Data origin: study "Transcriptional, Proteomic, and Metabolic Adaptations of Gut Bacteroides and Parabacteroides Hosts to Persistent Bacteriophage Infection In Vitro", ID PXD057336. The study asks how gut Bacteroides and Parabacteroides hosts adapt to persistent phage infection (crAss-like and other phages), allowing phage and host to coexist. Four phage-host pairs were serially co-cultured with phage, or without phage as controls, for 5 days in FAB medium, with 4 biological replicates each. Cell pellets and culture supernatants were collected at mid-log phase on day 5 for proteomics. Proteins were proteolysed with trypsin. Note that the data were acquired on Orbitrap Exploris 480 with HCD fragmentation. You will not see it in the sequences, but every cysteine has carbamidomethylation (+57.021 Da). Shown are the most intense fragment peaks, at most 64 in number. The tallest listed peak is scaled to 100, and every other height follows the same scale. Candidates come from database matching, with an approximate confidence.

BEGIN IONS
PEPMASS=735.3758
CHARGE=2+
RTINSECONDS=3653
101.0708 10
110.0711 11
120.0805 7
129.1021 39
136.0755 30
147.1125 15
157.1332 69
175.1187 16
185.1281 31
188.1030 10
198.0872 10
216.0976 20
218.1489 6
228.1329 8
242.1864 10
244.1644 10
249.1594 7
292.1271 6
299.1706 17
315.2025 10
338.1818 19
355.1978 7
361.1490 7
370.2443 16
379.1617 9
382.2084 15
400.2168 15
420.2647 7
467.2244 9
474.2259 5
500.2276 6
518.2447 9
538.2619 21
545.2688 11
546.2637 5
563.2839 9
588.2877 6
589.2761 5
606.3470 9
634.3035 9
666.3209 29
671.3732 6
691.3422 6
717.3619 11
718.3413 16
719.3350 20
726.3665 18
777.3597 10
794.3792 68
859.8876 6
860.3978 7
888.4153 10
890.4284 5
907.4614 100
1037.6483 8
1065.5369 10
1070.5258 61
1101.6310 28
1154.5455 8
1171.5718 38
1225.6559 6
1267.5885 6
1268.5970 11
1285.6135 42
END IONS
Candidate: AINTYLQQAEYR, probability 99%
Modifications: none
Chemical formula: C65H100N18O21
Mass error: +4.1 ppm
Intensity explained: 68%
Cleavages seen: 10 of 11
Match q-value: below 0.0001
Precursor neutral mass: 1468.737 Da
Assignments:
- 101.0708: Q immonium
- 136.0755: Y immonium
- 157.1332: a2
- 175.1187: y1
- 185.1281: b2
- 188.1030: internal NT-28
- 198.0872: internal NT-18
- 216.0976: internal NT
- 228.1329: internal IN
- 299.1706: b3
- 338.1818: y2
- 361.1490: internal NTY-18
- 379.1617: internal NTY
- 382.2084: b4-18
- 400.2168: b4
- 467.2244: y3
- 538.2619: y4
- 545.2688: b5-18
- 563.2839: b5
- 634.3035: y10-18(2+)
- 666.3209: y5
- 691.3422: y11-17(2+)
- 726.3665: parent-18(2+)
- 794.3792: y6
- 890.4284: y7-17
- 907.4614: y7
- 1070.5258: y8
- 1154.5455: y9-17
- 1171.5718: y9
- 1268.5970: y10-17
- 1285.6135: y10